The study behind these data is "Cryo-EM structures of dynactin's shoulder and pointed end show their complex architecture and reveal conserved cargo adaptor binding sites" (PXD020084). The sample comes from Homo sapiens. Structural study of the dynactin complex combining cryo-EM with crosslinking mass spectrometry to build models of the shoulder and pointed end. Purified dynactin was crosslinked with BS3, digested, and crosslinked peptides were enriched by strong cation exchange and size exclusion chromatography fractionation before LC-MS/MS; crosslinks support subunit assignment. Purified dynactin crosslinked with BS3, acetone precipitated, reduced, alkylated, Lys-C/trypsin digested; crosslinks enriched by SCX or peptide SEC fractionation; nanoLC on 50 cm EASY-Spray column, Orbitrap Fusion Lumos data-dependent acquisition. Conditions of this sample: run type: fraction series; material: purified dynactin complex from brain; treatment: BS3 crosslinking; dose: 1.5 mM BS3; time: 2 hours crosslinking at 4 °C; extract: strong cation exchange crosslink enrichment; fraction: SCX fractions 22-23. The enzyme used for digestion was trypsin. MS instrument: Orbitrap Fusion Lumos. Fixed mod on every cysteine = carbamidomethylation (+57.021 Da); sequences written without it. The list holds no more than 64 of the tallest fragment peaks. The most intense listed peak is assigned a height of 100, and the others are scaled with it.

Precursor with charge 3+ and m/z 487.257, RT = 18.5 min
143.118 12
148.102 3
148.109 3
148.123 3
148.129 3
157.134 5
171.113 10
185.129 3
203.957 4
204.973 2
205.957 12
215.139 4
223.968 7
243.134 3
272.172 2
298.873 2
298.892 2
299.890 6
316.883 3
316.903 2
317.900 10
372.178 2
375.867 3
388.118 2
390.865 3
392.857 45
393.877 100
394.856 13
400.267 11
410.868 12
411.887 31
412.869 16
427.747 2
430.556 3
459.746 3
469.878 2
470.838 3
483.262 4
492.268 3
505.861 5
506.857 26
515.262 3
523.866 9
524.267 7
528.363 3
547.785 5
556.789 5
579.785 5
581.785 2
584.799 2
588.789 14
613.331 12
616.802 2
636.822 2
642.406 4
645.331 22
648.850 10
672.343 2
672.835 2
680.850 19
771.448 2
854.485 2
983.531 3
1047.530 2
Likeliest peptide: VALEEM(+15.99)ENKPRK (0.99)
Formula: C61H106N18O21S
Theoretical neutral mass: 1458.7501 Da
Explained intensity: 31%
Protein: E3 ubiquitin-protein ligase UBR4 (UBR4, Q5T4S7)
Species: Homo sapiens
Measured neutral mass: 1458.749 Da
Order taken from the database: P10-K12
Assigned peaks:
ion	m/z
y3	400.27
y4	528.36
y5	642.41
y6	771.45
y7²⁺	459.75
y8	1047.53
y8²⁺	524.27
y9²⁺	588.79
y10²⁺	645.33
y10³⁺	430.56
y11²⁺	680.85
b2	171.11
y7-CH4SO	854.49
y7-CH4SO²⁺	427.75
y8-CH4SO	983.53
y8-CH4SO²⁺	492.27
y8-H2O²⁺	515.26
y9-CH4SO²⁺	556.79
y9-H2O²⁺	579.79
y10-CH4SO²⁺	613.33
y10-NH3²⁺	636.82
y11-CH4SO²⁺	648.85
y11-NH3²⁺	672.34
a2	143.12
int. LEE	372.18